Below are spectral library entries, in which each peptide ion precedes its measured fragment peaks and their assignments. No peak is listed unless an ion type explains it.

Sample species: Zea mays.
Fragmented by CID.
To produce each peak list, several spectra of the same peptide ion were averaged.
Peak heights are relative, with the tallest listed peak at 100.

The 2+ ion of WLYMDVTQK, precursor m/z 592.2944
258.140; 2 (y2-NH3)
272.172; 21 (a2)
275.168; 4 (y2)
277.154; 2 (LY internal)
300.165; 6 (b2)
346.135; 2 (MDV internal)
376.213; 15 (y3)
377.211; 3 (y3 iso1)
410.132; 7 (YMD internal)
444.202; 2 (DVTQ internal)
447.186; 3 (MDVT internal)
463.226; 4 (b3)
475.280; 11 (y4)
509.196; 4 (YMDV internal)
510.208; 2 (YMDV internal iso1)
572.295; 2 (y5-H2O)
583.772; 7 (precursor-NH3(2+))
590.307; 29 (y5)
594.272; 2 (b4)
703.330; 4 (y6-H2O)
721.344; 39 (y6)
866.394; 3 (y7-H2O)
867.387; 4 (y7-NH3)
884.407; 100 (y7)
980.455; 2 (y8-NH3)
997.490; 29 (y8)
How sure: 99%

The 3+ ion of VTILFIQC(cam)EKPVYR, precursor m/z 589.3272
183.111; 7 (b2-H2O)
201.122; 9 (b2)
296.197; 13 (b3-H2O)
418.168; 8 (C(cam)EK internal)
427.287; 10 (b4)
476.233; 7 (y7(2+))
487.327; 8 (ILFI internal)
531.221; 13 (IQC(cam)E internal)
531.252; 14 (y8-H2O(2+))
534.294; 74 (y4)
540.264; 53 (y8(2+))
662.391; 20 (y5)
670.335; 54 (y10(2+))
670.838; 58 (y10(2+) iso1)
726.879; 100 (y11(2+))
774.417; 10 (y6-NH3)
783.422; 33 (y12(2+))
791.423; 11 (y6)
833.941; 50 (y13(2+))
951.457; 46 (y7)
1062.486; 17 (y8-NH3)
1079.521; 35 (y8)
1192.594; 13 (y9)
How sure: 99%